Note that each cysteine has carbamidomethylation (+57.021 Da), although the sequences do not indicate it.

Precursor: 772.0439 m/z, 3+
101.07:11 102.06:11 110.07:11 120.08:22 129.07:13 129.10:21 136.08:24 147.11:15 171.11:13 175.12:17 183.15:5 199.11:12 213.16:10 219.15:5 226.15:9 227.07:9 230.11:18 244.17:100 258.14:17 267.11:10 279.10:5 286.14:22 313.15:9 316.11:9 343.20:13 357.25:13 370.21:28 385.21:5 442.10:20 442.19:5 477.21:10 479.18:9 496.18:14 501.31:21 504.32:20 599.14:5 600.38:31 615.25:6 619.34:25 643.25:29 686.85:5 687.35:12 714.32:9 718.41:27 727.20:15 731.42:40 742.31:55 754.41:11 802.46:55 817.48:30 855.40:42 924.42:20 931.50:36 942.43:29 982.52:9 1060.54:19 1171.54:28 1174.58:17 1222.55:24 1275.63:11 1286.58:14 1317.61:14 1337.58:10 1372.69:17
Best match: HENDFVLSPTNEEAMVNLVR (0.99)
Modifications: none | Formula: C99H156N28O34S | Theoretical neutral mass: 2313.1059 Da | Precursor mass error: +1.7 ppm | Precursor neutral mass: 2313.110 Da | Order taken from the database: H1-E2, N3-D4, N17-V19
Labelled peaks: 175.12 (y1), 501.31 (y4), 600.38 (y5), 731.42 (y6), 802.46 (y7), 931.50 (y8), 1060.54 (y9), 1174.58 (y10), 1275.63 (y11), 1372.69 (y12), 686.85 (y12^2), 267.11 (b2), 496.18 (b4), 643.25 (b5), 742.31 (b6), 855.40 (b7), 942.43 (b8), 924.42 (b8-H2O), 615.25 (a5), 714.32 (a6), 171.11 (internal PT-CO), 199.11 (internal PT), 213.16 (internal VL), 286.14 (internal SPT), 313.15 (internal PTN), 442.19 (internal PTNE), 102.06 (imm(E)), 110.07 (imm(H)), 120.08 (imm(F))

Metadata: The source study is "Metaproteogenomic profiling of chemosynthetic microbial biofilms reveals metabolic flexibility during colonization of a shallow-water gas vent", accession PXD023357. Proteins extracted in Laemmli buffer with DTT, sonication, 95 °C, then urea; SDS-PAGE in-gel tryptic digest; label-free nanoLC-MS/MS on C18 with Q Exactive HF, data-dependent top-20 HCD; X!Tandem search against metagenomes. Conditions of this sample: organism: microbial mat metagenome (Epsilon- and Gammaproteobacteria); material: filamentous microbial biofilm; setting: shallow-water marine gas vent, about 3 m depth; extract: total protein, Laemmli buffer and urea, in-gel trypsin digest; method: label-free nanoLC-MS/MS, C18, Q Exactive HF, data-dependent acquisition. The proteins had been digested by trypsin.